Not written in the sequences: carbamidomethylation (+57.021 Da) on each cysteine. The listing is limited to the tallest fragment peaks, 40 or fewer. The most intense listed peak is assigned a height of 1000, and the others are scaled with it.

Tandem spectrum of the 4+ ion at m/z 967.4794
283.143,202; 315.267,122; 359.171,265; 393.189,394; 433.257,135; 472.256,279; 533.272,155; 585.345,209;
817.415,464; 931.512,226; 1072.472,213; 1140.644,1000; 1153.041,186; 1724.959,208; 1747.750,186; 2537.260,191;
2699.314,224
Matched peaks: 533.272 = y5, 817.415 = y8, 1140.644 = y11, 1724.959 = y16, 1747.750 = b16, 283.143 = a2, 359.171 = internal FNP, 393.189 = internal HPTG, 472.256 = internal IPFN, 585.345 = internal PFNLL
Interpretation: YFNPCGAHPTGIMGEDPQGIPFNLLPLLGQVATGER
Reliability: 0.60
Not ruled out: nothing close

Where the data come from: The biological source of the sample is Fusarium graminearum. Protease for the digest: trypsin. Acquired on Q Exactive.